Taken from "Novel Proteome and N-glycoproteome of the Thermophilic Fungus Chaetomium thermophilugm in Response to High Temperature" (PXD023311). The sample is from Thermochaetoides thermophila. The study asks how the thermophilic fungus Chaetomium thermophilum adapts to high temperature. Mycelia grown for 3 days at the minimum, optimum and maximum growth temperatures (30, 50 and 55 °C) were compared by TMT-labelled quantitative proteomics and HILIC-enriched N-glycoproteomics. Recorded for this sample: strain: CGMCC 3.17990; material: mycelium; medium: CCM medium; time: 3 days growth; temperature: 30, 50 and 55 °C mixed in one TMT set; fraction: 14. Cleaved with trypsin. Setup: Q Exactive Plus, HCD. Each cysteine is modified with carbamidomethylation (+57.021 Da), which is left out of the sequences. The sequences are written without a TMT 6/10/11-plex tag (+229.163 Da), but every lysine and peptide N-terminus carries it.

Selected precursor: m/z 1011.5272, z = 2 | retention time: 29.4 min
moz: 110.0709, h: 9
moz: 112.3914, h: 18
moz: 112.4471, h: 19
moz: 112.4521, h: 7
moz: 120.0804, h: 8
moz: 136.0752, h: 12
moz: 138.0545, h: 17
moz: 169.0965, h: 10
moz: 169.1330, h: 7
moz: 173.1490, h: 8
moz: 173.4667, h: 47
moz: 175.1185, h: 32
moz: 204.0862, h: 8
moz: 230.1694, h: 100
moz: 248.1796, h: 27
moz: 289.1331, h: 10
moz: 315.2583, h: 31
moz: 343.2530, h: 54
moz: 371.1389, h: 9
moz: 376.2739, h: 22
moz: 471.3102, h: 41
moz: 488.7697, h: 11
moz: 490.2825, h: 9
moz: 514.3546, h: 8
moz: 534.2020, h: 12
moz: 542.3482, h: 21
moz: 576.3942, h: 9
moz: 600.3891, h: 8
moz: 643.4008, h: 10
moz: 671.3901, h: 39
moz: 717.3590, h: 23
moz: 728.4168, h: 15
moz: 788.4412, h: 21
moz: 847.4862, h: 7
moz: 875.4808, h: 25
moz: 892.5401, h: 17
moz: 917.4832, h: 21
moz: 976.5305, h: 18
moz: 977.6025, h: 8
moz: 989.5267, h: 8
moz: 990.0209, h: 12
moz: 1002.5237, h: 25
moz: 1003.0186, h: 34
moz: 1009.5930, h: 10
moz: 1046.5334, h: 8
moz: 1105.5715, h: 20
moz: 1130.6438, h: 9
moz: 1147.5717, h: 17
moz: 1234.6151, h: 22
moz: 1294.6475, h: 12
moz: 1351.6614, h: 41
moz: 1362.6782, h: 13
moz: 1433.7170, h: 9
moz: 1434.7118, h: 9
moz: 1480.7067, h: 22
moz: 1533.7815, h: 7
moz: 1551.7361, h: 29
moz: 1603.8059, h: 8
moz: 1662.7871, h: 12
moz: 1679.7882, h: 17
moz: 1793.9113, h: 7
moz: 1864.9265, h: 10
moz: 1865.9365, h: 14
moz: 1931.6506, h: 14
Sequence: LQAEGFTEEQAVALMR (confidence 99%)
Molecular formula: C85[13C]4H145N22[15N]O28S
Monoisotopic mass: 2021.0455 Da
Precursor error: -2.8 ppm
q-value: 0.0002
Species: Chaetomium thermophilum
Neutral mass: 2021.040 Da
Fragment assignments:
tag ion	230.1694
b1	343.2530
b2	471.3102
y12	1351.6614
b4	671.3901
precursor-NH3++	1003.0186
y1	175.1185
a1	315.2583
y14	1551.7361
b6	875.4808
precursor-H2O++	1002.5237
y13	1480.7067
b9	1234.6151
y8	917.4832
b3	542.3482
y7	788.4412
b8	1105.5715
b7	976.5305
y10	1147.5717
y15	1679.7882
b5	728.4168
b10	1362.6782
y11	1294.6475
y15-NH3	1662.7871
y2-NH3	289.1331
b11 M+1	1434.7118
y4	490.2825
b11	1433.7170
imm. F	120.0804
a3	514.3546
b13	1603.8059
y9	1046.5334
a6	847.4862